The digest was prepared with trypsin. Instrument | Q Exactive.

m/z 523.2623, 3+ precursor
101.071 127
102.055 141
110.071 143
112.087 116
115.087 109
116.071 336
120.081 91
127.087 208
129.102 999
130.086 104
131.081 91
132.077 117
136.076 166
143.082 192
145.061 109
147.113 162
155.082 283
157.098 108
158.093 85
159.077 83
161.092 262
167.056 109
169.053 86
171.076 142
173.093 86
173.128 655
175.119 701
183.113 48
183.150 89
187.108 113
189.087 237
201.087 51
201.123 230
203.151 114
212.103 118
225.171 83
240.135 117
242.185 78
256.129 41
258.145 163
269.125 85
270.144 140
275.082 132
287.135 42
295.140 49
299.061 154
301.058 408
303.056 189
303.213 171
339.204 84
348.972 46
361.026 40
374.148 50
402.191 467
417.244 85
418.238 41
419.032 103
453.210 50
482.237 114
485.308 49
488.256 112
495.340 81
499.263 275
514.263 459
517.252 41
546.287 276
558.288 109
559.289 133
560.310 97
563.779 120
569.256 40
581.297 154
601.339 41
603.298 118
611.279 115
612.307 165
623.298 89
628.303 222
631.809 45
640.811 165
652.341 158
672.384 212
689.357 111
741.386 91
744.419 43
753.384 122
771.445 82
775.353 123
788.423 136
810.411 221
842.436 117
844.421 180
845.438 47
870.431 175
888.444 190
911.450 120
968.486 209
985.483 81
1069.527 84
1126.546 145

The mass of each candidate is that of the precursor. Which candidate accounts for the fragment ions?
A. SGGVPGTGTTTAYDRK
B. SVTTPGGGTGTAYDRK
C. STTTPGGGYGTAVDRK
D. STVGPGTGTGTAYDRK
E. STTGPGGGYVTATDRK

Chosen: D (STVGPGTGTGTAYDRK). b and y ions that find a matching peak: 7 for A, 11 for B, 4 for C, 15 for D and 4 for E.

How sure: high, 99%
Identified fragments: y1+ at 147.113; y2+ at 303.213; y3+ at 418.238; y4+ at 581.297; y5+ at 652.341; y6+ at 753.384; y7+ at 810.411; y8+ at 911.450; y9+ at 968.486; y10+ at 1069.527; y11+ at 1126.546; y11++ at 563.779; y12++ at 612.307; y13++ at 640.811; b2+ at 189.087; y1-H2O+ at 129.102; y1-NH3+ at 130.086; y12-H2O++ at 603.298; y13-H2O++ at 631.809; b2-H2O+ at 171.076; b3-H2O+ at 270.144; a2+ at 161.092; prec-H2O+++ at 517.252; GPG internal at 212.103; TVG-H2O internal at 240.135; PGT internal at 256.129; TVG internal at 258.145; imm(R-NH3) at 112.087; imm(Y) at 136.076